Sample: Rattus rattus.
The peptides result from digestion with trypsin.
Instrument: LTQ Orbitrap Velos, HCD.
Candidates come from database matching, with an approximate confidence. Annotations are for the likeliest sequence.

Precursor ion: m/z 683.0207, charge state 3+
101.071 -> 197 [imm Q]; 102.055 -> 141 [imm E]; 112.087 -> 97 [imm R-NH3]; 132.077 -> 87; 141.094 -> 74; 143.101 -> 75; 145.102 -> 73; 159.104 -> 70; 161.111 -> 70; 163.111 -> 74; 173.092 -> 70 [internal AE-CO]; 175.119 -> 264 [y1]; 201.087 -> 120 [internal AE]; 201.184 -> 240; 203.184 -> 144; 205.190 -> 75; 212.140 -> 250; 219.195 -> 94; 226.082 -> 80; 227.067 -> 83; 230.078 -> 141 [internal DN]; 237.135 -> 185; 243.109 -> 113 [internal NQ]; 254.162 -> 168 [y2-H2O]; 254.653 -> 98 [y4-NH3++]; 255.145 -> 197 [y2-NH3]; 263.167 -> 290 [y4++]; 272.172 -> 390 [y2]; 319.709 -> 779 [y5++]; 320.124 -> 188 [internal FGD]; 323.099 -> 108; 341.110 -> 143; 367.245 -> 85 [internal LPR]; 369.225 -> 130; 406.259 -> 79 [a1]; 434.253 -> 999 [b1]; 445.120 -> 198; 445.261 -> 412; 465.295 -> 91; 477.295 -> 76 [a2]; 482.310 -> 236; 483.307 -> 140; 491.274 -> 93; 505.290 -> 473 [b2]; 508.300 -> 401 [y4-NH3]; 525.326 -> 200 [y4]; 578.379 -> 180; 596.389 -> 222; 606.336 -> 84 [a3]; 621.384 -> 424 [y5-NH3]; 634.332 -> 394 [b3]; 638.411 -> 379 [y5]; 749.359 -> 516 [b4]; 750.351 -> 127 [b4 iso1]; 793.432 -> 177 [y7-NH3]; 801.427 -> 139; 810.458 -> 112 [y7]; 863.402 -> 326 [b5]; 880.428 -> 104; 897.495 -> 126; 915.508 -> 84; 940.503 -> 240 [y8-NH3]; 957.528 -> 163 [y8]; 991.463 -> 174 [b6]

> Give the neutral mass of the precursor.
Taking the proton mass 1.00728 off the m/z and then multiplying by 3 gives 2046.040 Da.

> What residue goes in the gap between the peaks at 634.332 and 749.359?
The spacing of 115.027 matches aspartate (D), whose residue mass is 115.027.

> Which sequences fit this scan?
(itraq8)-EAEDNQVFGDLPRPR
P(correct): 99%

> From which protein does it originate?
AKT1 substrate 1 (Proline-rich) (Predicted), isoform CRA_e (Akt1s1_predicted, A6JAT0, Rattus norvegicus), residues 315 to 329; the same sequence is also encoded elsewhere (other genes: 1).